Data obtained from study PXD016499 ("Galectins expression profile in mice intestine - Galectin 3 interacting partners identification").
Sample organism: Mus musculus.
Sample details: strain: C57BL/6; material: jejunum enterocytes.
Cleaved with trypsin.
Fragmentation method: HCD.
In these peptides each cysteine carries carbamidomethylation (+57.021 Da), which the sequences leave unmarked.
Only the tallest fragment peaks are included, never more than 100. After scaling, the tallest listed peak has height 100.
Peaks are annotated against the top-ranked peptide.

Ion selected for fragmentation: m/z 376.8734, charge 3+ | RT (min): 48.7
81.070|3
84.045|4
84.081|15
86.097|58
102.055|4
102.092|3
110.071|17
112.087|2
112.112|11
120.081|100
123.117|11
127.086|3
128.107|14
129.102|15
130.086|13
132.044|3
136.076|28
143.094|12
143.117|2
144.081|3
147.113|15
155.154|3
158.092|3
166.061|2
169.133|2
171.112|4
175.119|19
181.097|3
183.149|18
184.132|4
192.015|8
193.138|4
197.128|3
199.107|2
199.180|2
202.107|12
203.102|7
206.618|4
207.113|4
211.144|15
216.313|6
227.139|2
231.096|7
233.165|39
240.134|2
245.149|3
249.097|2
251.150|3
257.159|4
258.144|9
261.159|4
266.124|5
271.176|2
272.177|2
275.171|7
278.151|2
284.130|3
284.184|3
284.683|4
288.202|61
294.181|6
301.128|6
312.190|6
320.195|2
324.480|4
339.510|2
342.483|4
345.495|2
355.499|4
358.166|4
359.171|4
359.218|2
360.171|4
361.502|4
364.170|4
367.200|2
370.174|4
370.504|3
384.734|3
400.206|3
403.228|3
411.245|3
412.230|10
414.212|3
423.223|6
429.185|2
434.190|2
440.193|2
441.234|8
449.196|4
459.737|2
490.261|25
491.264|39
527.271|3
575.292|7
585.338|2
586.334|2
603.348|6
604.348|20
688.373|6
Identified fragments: imm E-H2O (84.045), imm K-NH3 (84.081), imm L/I (86.097), imm E (102.055), imm H (110.071), a(1) (112.112), y(1)-H2O (129.102), y(1)-NH3 (130.086), imm Y (136.076), y(1) (147.113), a(2) (183.149), y(3)(2+) (206.618), b(2) (211.144), y(2)-H2O (257.159), y(2)-NH3 (258.144), y(2) (275.171), b(3)-H2O (294.181), b(3) (312.190), y(6)-H2O(2+) (400.206), y(3) (412.230), internal-LYH (414.212), b(4)-H2O (423.223), internal-YHQ (429.185), b(4) (441.234), y(7)(2+) (459.737), y(4) (575.292), y(5) (688.373)
Peptide call: [+26.0157]-LATELYHQK (very likely, 85%)
Theoretical neutral mass: 1127.5975 Da
Error: +0.8 ppm
Cleavages seen: 7 of 8
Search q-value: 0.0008
Observed mass: 1127.598 Da
Order taken from the database: L1-A2